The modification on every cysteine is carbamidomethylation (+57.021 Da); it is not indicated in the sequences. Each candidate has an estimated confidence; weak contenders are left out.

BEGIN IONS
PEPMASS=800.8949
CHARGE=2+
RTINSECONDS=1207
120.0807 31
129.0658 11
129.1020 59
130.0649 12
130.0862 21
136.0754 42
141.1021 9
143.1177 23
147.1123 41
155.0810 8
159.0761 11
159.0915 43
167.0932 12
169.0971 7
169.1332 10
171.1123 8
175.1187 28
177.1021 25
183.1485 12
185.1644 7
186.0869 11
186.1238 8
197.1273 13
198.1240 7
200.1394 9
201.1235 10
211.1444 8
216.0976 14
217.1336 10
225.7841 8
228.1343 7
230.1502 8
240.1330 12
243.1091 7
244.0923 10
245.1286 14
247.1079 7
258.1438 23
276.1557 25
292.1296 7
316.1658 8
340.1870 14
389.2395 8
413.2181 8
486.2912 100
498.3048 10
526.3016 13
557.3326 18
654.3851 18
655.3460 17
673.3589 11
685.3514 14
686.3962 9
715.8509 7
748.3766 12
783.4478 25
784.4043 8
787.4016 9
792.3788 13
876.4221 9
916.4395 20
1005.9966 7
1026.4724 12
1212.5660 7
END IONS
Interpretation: KGQEEIPEDWLEK
How sure: very high
Mods: none
Mass error: -1.8 ppm
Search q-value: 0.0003
Measured neutral mass: 1599.775 Da
Residues the ladder does not order: K1-G2, Q3-I6, P7-D9
Peaks accounted for: y1-H2O 129.1020, y1-NH3 130.0862, y1 147.1123, imm(W) 159.0915, b2-NH3 169.0971, b2 186.1238, y2-H2O 258.1438, y2 276.1557, internal-EIP 340.1870, y3 389.2395, b6 685.3514, precursor-NH3^2 792.3788, y7 916.4395, b9 1026.4724

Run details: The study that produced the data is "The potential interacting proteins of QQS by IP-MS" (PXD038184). Source species: Arabidopsis thaliana. Experimental condition: material: anthers; time: flower stage 12-15; extract: immunoprecipitate. Enzymatic digestion was performed using trypsin. Acquisition details: instrument LTQ, fragmentation HCD.